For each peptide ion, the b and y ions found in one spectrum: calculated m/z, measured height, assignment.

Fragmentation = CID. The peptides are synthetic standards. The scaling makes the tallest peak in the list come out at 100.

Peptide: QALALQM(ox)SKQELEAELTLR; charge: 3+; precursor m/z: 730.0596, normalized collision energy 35
288.20 14 y2
313.19 6 b3
384.22 3 b4
389.25 26 y3
416.23 2 y7^2
472.77 3 y8^2
494.27 3 b9^2
497.31 4 b5
502.33 36 y4
558.30 8 b10^2
601.32 8 y10^2
622.82 20 b11^2
625.37 4 b6
631.38 41 y5
665.37 9 y11^2
679.36 31 b12^2
702.41 100 y6
708.89 11 y12^2
743.88 16 b13^2
772.40 4 b7
779.40 20 b14^2
782.41 11 y13^2
831.46 60 y7
843.92 13 b15^2
846.44 25 y14^2
859.43 5 b8
900.46 19 b16^2
902.98 29 y15^2
938.50 33 y16^2
944.54 25 y8
950.99 19 b17^2
987.53 7 b9
995.04 35 y17^2
1007.53 2 b18^2
1030.56 3 y18^2
1073.58 10 y9
1115.59 2 b10
1201.64 5 y10
1244.63 2 b11

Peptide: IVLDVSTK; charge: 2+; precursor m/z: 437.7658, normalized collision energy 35
213.16 42 b2
326.24 3 b3
331.69 1 y6^2
335.19 2 y3
549.29 12 y5
662.37 100 y6
761.44 8 y7

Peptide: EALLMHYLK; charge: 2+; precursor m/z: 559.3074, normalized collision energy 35
201.09 14 b2
260.20 8 y2
314.17 21 b3
346.18 4 y5^2
348.18 2 b6^2
402.73 13 y6^2
423.26 29 y3
427.26 13 b4
429.71 6 b7^2
459.27 66 y7^2
486.25 14 b8^2
494.79 25 y8^2
691.36 100 y5
695.35 13 b6
804.44 64 y6
858.42 10 b7
917.53 22 y7
971.50 29 b8
988.56 7 y8

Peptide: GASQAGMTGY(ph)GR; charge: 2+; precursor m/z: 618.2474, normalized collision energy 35
216.10 8 b3
232.14 9 y2
344.16 7 b4
415.19 23 b5
446.67 2 y8^2
472.22 9 b6
475.17 12 y3
510.70 18 y9^2
532.19 56 y4
554.22 38 y10^2
589.74 8 y11^2
603.26 27 b7
633.24 72 y5
704.30 22 b8
761.32 4 b9
764.28 18 y6
821.30 100 y7
892.34 51 y8
1004.35 7 b10
1061.38 2 b11
1107.43 1 y10

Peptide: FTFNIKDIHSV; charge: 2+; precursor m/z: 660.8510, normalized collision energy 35
205.12 3 y2
249.12 10 b2
342.18 13 y3
396.19 1 b3
406.24 1 y7^2
455.26 53 y4
463.26 6 y8^2
510.23 9 b4
536.79 56 y9^2
558.80 83 b9^2
570.29 16 y5
587.32 16 y10^2
602.31 66 b10^2
623.32 22 b5
698.38 33 y6
751.41 4 b6
811.47 13 y7
866.44 100 b7
925.51 13 y8
979.52 26 b8
1072.58 11 y9
1116.58 13 b9

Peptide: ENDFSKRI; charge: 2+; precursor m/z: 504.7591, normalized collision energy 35
244.09 3 b2
288.20 13 y2
325.70 28 y5^2
359.12 6 b3
383.22 16 y6^2
416.30 10 y3
439.21 100 b7^2
440.24 43 y7^2
593.22 1 b5
650.40 21 y5
765.43 16 y6
877.42 4 b7

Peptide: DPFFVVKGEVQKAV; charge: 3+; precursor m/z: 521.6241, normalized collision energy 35
189.12 2 y2
213.09 7 b2
272.68 2 y5^2
317.22 3 y3
360.16 22 b3
417.23 1 b7^2
429.76 17 y8^2
445.28 9 y4
479.29 23 y9^2
507.22 24 b4
510.26 18 b9^2
528.82 36 y10^2
544.35 7 y5
559.80 3 b10^2
602.36 100 y11^2
606.29 8 b5
673.39 2 y6
675.89 68 y12^2
687.87 7 b12^2
705.36 8 b6
723.39 15 b13^2
724.42 8 y13^2
730.41 10 y7
858.50 6 y8

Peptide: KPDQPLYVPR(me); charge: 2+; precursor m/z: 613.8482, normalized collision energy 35
189.13 3 y1
226.15 15 b2
286.19 10 y2
340.19 1 b6^2
341.18 34 b3
379.73 4 y6^2
385.26 10 y3
443.76 2 y7^2
469.24 9 b4
548.32 11 y4
549.80 26 y9^2
566.29 2 b5
661.40 7 y5
679.38 3 b6
758.46 100 y6
842.44 4 b7
886.51 72 y7
941.51 10 b8
1001.54 42 y8
1038.56 2 b9
1098.59 22 y9

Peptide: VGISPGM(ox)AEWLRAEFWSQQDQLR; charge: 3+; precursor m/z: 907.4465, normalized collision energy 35
357.21 3 b4
416.26 3 y3
531.29 3 y4
659.35 3 y5
757.38 4 b14^2
782.39 8 y12^2
787.41 3 y6
830.91 2 b15^2
838.93 2 y13^2
858.40 2 b9
874.44 12 y7
923.95 2 b16^2
931.97 4 y14^2
967.47 1 b17^2
996.49 4 y15^2
1032.01 9 y16^2
1044.48 1 b10
1060.52 5 y8
1095.53 2 b19^2
1105.53 3 y17^2
1134.04 11 y18^2
1153.04 2 b20^2
1157.57 3 b11
1182.56 100 y19^2
1207.59 4 y9
1217.07 3 b21^2
1226.08 39 y20^2
1273.61 2 b22^2
1282.62 2 y21^2
1311.13 5 y22^2

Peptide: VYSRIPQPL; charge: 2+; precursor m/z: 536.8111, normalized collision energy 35
229.15 64 y2
263.14 8 b2
350.17 2 b3
422.74 8 b7^2
454.27 31 y4
471.26 15 b8^2
487.28 3 y8^2
506.27 3 b4
567.35 3 y5
619.36 34 b5
716.41 3 b6
723.45 2 y6
810.48 29 y7
844.47 100 b7
973.55 1 y8

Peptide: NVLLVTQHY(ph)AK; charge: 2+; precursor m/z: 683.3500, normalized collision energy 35
214.12 11 b2
218.15 2 y2
327.20 49 b3
414.18 2 y6^2
440.29 24 b4
453.26 1 b8^2
461.18 16 y3
463.71 6 y7^2
520.25 13 y8^2
539.36 12 b5
574.78 3 b9^2
576.79 100 y9^2
598.24 22 y4
610.30 3 b10^2
626.33 11 y10^2
640.40 7 b6
768.46 2 b7
827.34 94 y6
905.52 9 b8
926.41 84 y7
1039.50 65 y8
1148.55 7 b9
1152.58 31 y9
1219.59 18 b10